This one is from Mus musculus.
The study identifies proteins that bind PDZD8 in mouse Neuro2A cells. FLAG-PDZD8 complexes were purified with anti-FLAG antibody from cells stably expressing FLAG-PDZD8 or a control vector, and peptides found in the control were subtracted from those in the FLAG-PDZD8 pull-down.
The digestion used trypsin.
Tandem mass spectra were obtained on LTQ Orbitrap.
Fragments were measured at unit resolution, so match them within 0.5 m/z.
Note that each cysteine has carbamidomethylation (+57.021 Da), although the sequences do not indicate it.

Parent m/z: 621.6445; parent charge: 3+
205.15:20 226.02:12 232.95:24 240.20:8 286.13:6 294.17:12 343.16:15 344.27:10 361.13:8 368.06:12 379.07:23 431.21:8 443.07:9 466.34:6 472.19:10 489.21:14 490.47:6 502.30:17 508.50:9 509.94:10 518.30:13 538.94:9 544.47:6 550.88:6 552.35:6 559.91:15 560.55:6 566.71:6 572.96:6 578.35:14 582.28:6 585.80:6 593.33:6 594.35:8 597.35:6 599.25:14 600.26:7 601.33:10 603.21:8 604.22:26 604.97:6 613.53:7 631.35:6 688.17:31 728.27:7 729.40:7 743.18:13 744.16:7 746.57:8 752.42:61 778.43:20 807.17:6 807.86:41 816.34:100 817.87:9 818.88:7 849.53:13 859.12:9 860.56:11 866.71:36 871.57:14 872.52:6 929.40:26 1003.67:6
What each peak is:
294.17,y2
431.21,y3
518.30,y4
631.35,y5
778.43,y6
1003.67,y8
502.30,y8 2+
688.17,y11 2+
816.34,y13 2+
866.71,y14 2+
232.95,b2
361.13,b3
489.21,b4
859.12,b14 2+
343.16,b3-H2O
472.19,b4-NH3
599.25,b5-H2O
728.27,b6-H2O
205.15,a2
Potential peptides:
#1 MTQQQENPKFLSHFK, 0.99
Modifications: none
Calculated mass: 1861.9145 Da
Precursor mass error: -1.5 ppm
Explained intensity: 42%
Cleavages seen: 11 of 14
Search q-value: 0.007
Source protein: Protein flightless-1 homolog (Flii, Q9JJ28)
Position in protein: 1023-1037
Taxon: Mus musculus